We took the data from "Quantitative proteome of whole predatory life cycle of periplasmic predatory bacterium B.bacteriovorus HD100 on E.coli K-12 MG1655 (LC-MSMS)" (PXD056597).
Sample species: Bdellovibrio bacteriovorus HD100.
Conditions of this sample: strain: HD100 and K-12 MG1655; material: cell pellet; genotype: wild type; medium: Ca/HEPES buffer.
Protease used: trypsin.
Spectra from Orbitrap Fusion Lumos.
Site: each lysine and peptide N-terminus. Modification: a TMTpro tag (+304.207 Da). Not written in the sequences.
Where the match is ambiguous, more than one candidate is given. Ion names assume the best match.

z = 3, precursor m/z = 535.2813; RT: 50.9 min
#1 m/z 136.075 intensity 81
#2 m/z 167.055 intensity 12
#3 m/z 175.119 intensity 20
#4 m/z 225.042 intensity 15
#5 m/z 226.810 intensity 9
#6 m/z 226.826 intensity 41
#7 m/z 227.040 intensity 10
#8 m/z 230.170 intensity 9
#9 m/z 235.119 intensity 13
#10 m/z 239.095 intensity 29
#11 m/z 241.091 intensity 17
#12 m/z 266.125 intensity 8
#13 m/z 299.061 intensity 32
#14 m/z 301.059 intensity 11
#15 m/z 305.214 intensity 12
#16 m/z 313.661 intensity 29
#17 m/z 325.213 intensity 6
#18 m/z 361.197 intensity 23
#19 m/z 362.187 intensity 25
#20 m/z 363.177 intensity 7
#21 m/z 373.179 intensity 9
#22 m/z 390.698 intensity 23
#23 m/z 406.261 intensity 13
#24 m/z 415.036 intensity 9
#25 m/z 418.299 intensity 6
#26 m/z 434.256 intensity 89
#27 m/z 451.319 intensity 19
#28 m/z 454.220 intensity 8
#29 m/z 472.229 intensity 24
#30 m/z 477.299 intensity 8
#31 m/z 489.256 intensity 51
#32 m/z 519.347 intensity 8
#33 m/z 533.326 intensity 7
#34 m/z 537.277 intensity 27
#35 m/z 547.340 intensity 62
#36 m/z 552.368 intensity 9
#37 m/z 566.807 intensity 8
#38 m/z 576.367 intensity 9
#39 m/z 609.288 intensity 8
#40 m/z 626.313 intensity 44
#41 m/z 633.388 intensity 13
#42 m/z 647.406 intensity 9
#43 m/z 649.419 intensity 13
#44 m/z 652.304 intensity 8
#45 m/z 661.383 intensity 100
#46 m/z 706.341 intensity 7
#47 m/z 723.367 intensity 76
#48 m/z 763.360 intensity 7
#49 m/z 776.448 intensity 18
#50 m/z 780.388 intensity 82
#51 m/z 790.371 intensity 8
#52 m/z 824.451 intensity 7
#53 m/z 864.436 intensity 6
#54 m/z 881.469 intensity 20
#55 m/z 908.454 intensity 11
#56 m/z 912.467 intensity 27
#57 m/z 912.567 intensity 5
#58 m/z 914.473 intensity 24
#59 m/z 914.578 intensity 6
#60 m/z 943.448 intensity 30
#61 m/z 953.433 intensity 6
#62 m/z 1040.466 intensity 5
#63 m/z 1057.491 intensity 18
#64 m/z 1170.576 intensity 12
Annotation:
mz,ion
175.119,y1 +R
361.197,y2 +W
489.256,y3 +Q
626.313,y4 +H
313.661,y4++
723.367,y5 +P
362.187,y5++
780.388,y6 +G
390.698,y6++
943.448,y7 +Y
472.229,y7++
1057.491,y8 +N
1170.576,y9 +L
434.256,b1 +E
547.340,b2 +L
661.383,b3 +N
824.451,b4 +Y
881.469,b5 +G
609.288,y4-NH3
706.341,y5-NH3
763.360,y6-NH3
1040.466,y8-NH3
864.436,b5-NH3
406.261,a1
519.347,a2
633.388,a3
235.119,int(PH)
266.125,int(HQ)
363.177,int(PHQ)
136.075,Imm-Y
305.214,intact tag
Putative IDs:
#1 ELNYGPHQWR - 99%
Theoretical neutral mass: 1602.8228 Da
Mass error: -0.4 ppm
Intensity explained: 67%
Cleavages seen: 9 of 9
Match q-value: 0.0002
Source protein: Beta-galactosidase (lacZ, P00722)
Measured neutral mass: 1602.822 Da
Order not fixed by the main ion series: none